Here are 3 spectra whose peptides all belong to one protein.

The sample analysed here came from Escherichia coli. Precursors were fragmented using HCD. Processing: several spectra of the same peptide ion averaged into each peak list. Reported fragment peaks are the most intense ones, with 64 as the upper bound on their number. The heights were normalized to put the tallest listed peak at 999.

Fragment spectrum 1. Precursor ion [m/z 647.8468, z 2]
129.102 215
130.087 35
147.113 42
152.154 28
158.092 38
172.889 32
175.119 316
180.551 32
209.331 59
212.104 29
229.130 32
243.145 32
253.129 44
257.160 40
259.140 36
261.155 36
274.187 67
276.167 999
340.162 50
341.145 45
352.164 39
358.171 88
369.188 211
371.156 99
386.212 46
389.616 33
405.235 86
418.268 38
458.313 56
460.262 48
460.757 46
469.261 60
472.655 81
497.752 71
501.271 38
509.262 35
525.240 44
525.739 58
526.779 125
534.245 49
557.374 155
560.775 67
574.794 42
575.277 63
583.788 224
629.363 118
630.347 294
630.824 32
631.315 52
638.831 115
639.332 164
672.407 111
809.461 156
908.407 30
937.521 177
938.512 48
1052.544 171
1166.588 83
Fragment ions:
| m/z | ion |
|---|---|
| 175.119 | y1 |
| 274.187 | y2 |
| 458.313 | y4 |
| 557.374 | y5 |
| 672.407 | y6 |
| 809.461 | y7 |
| 405.235 | y7++ |
| 937.521 | y8 |
| 469.261 | y8++ |
| 1052.544 | y9 |
| 526.779 | y9++ |
| 1166.588 | y10 |
| 583.788 | y10++ |
| 243.145 | b2 |
| 358.171 | b3 |
| 908.407 | b8 |
| 158.092 | y1-NH3 |
| 257.160 | y2-NH3 |
| 460.262 | y8-H2O++ |
| 460.757 | y8-NH3++ |
| 574.794 | y10-H2O++ |
| 575.277 | y10-NH3++ |
| 340.162 | b3-H2O |
| 341.145 | b3-NH3 |
| 638.831 | parent-H2O++ |
| 639.332 | parent-NH3++ |
| 352.164 | HDV internal |
| 938.512 | y8 M+1 |
Putative IDs:
1. KNN[Deamidated]QHDVAIVR: 0.99

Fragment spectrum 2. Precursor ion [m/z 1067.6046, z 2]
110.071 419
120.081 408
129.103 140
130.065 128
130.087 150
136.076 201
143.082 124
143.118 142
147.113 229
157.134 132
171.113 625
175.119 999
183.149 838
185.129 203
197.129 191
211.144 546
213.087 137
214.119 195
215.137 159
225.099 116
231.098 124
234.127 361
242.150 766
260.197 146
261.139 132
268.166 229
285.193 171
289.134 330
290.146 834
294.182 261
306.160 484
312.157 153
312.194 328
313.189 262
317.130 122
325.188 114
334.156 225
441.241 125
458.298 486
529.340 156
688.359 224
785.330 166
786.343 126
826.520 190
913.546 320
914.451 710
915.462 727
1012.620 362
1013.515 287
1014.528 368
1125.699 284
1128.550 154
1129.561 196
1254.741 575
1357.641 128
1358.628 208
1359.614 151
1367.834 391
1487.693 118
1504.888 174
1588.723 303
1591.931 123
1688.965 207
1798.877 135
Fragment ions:
| m/z | ion |
|---|---|
| 175.119 | y1 |
| 826.520 | y8 |
| 913.546 | y9 |
| 1012.620 | y10 |
| 1125.699 | y11 |
| 1254.741 | y12 |
| 1367.834 | y13 |
| 1504.888 | y14 |
| 1591.931 | y15 |
| 1688.965 | y16 |
| 185.129 | b2 |
| 157.134 | a2 |
| 110.071 | immonium H |
| 120.081 | immonium F |
Putative IDs:
1. LAFNPSHLEIVSPVVIGSVR: 0.99

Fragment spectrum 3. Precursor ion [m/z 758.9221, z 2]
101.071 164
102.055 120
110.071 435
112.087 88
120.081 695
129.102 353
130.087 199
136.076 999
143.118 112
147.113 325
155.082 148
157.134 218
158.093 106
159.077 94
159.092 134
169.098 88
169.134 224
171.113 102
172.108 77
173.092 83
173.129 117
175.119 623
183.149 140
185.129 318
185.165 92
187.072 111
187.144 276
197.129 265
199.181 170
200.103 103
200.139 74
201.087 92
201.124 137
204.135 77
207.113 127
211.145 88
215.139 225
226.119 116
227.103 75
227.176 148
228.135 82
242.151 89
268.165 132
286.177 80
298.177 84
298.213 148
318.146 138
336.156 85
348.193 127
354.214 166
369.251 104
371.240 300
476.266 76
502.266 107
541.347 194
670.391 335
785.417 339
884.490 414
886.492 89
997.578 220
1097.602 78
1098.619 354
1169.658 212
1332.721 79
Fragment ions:
| m/z | ion |
|---|---|
| 175.119 | y1 |
| 371.240 | y3 |
| 541.347 | y5 |
| 670.391 | y6 |
| 785.417 | y7 |
| 884.490 | y8 |
| 997.578 | y9 |
| 1098.619 | y10 |
| 1169.658 | y11 |
| 1332.721 | y12 |
| 185.129 | b2 |
| 348.193 | b3 |
| 158.093 | y1-NH3 |
| 354.214 | y3-NH3 |
| 502.266 | b5-H2O |
| 157.134 | a2 |
| 143.118 | GI-CO internal |
| 155.082 | AT-H2O internal |
| 159.077 | EG-CO internal |
| 169.134 | PV-CO internal |
| 171.113 | GI internal |
| 173.092 | AT internal |
| 183.149 | IP-CO internal |
| 187.072 | EG internal |
| 187.144 | TL-CO internal |
| 197.129 | PV internal |
| 211.145 | IP internal |
| 215.139 | TL internal |
| 268.165 | GIP internal |
| 286.177 | ATL internal |
| 318.146 | YAT-H2O internal |
| 336.156 | YAT internal |
| 102.055 | immonium E |
| 112.087 | immonium R-NH3 |
| 136.076 | immonium Y |
Putative IDs:
1. LAYATLVDEGIPVR: 0.99

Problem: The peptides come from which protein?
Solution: 2-oxoglutarate dehydrogenase E1 component (sucA, P0AFG3).

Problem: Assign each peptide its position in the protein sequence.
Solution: LAFNPSHLEIVSPVVIGSVR (316-335), LAYATLVDEGIPVR (599-612), KNNQHDVAIVR (834-844).

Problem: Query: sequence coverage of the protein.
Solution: 45 of 933 residues, which is 5%.